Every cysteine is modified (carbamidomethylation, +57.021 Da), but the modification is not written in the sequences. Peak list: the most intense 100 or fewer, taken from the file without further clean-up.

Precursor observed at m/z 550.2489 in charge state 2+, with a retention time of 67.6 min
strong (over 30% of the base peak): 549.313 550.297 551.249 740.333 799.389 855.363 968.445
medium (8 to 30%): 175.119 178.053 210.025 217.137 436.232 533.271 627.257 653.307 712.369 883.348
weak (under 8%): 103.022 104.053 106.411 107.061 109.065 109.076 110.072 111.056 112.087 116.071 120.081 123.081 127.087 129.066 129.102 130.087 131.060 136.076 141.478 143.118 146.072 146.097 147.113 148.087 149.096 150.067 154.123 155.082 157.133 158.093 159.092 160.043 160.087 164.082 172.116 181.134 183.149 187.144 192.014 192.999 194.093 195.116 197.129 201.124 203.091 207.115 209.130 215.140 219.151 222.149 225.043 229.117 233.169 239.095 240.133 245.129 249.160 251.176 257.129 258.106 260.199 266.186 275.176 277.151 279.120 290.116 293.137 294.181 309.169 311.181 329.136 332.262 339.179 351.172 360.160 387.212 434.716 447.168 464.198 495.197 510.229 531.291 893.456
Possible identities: {"MLDLYCER": "99%"}
Modifications: only the fixed ones | Calculated mass: 1098.4838 Da | Mass error: -0.5 ppm | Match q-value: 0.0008 | Organism: Chlamydomonas reinhardtii | Observed mass: 1098.483 Da | Cleavage: one end was not made by the enzyme | Stretches of unproven order: C6-E7
Peak identities:
Imm-M	104.05
Imm-R-NH3	112.09
Imm-Y	136.08
y1-NH3	158.09
y1	175.12
internal LD-CO	201.12
a2	217.14
internal LD	229.12
b2	245.13
b3	360.16
y3-NH3	447.17
y3	464.20
y4	627.26
y5	740.33
y6	855.36
y7	968.45

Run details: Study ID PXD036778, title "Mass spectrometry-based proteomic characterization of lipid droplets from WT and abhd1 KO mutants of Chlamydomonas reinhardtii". The sample was taken from Chlamydomonas reinhardtii. Recorded for this sample: material: isolated lipid droplets; treatment: nitrogen starvation; genotype: abhd1-1 knockout. Protein digestion was performed with trypsin. Note that the instrument was Q Exactive HF.